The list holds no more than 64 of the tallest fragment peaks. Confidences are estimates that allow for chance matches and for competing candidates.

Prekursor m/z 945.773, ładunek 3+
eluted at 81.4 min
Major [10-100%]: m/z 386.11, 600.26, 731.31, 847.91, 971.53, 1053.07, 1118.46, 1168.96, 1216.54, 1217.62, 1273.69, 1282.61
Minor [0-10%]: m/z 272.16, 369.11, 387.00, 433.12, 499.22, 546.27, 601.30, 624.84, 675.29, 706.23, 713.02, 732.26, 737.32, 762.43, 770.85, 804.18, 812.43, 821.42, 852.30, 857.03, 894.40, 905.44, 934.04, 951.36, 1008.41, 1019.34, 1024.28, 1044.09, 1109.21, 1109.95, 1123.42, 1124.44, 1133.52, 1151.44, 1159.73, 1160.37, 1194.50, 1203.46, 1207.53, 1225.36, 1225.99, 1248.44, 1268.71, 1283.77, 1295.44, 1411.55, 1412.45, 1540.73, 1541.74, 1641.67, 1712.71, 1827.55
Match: (tmtpro)-QLEETNNDYETADGGYMTLNPR
Est. probability: 99%
Formula: C113[13C]7H184N30[15N]2O45S
Monoisotopic mass: 2834.2990 Da
Matched intensity: 85%
Bonds covered: 20 of 21
Protein match: Low affinity immunoglobulin gamma Fc region receptor II-a (FCGR2A, P12318)
Location: 273-294
Taxon: Homo sapiens
Matched peaks:
272.16 y2
369.11 y3-17
386.11 y3
387.00 y3 13C
433.12 b1
499.22 y4
546.27 b2
600.26 y5
601.30 y5 13C
675.29 b3
713.02 y13(2+)
731.31 y6
732.26 y6 13C
804.18 b4
812.43 b11-18(2+)
821.42 b11(2+)
847.91 b12-18(2+)
852.30 y15(2+)
857.03 b12(2+)
894.40 y7
905.44 b5
934.04 b14-18(2+)
951.36 y8
971.53 b15(2+)
1008.41 y9
1019.34 b6
1053.07 b16(2+)
1118.46 b17(2+)
1123.42 y10
1124.44 y10 13C
1133.52 b7
1159.73 b18-18(2+)
1168.96 b18(2+)
1194.50 y11
1216.54 b19-18(2+)
1248.44 b8
1273.69 b20-18(2+)
1282.61 b20(2+)
1295.44 y12
1411.55 b9
1412.45 b9 13C
1540.73 b10
1541.74 b10 13C
1641.67 b11
1712.71 b12

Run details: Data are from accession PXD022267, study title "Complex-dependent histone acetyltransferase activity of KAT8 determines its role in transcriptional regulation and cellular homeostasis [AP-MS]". In terms of species, the sample is from Homo sapiens. The study examines how the acetyltransferase KAT8 acts within the NSL and MSL complexes in human cells. For this interactome part, FLAG-tagged NSL complex members (KANSL2, KANSL3, KAT8) were immunoprecipitated from THP-1 cells and compared with parental THP-1 cells, four replicates each, multiplexed with TMTpro. Recorded for this sample: strain: THP-1; material: cells, anti-FLAG immunoprecipitate; treatment: anti-FLAG pull-down; mixed bait: parental, FLAG-KANSL2, FLAG-KANSL3, FLAG-KAT8. Digestion: trypsin. Mass spectrometer Orbitrap Fusion Lumos, fragmentation CID. Expect fragment mass errors of up to 0.5 m/z.